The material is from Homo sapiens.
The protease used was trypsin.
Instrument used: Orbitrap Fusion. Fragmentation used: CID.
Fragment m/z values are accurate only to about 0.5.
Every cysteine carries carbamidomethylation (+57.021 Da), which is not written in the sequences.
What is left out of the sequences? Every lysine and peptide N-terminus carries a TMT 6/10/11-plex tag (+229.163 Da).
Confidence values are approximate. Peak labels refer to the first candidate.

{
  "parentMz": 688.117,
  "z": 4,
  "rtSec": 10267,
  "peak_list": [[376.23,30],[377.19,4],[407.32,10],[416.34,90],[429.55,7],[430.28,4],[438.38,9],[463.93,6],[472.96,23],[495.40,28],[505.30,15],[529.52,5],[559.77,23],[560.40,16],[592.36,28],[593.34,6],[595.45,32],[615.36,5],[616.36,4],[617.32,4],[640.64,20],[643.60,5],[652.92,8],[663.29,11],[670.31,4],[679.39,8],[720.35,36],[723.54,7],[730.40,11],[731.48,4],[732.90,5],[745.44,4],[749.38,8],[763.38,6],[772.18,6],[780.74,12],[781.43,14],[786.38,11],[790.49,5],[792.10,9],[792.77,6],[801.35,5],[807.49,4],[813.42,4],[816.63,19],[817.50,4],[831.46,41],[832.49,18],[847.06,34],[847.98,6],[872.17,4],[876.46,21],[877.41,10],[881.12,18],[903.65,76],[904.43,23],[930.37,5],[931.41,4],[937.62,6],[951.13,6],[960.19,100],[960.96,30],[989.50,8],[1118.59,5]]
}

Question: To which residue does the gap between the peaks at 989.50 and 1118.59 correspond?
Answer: Gap of 129.09 observed, consistent with residue mass 129.04 for glutamate (E).

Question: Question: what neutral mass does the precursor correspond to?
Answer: First m/z − 1.00728, then × 4: 2748.439 Da.

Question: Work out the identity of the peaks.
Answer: 376.23 y1, 505.30 y2, 592.36 y3, 663.29 y4, 831.46 y6, 416.34 y6^2, 472.96 y7^2, 723.54 y11^2, 816.63 y13^2, 881.12 y14^2, 937.62 y15^2, 763.38 b5, 876.46 b6, 989.50 b7, 495.40 b7^2, 1118.59 b8, 559.77 b8^2, 595.45 b9^2, 652.92 b10^2, 732.90 b11^2, 790.49 b12^2, 847.06 b13^2, 903.65 b14^2, 960.19 b15^2, 813.42 y6-18, 745.44 b5-18, 377.19 y1 iso1, 593.34 y3 iso1, 832.49 y6 iso1, 877.41 b6 iso1

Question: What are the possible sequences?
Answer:
1. PYEGSILEADCDILIPAASEK, 0.99

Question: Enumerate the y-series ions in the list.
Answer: y1, y2, y3, y4, y6, y7, y11, y13, y14 and y15.

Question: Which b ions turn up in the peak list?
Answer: b5, b6, b7, b8, b9, b10, b11, b12, b13, b14 and b15.

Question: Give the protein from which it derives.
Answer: Glutamate dehydrogenase 1, mitochondrial (GLUD1, P00367), residues 366 to 386.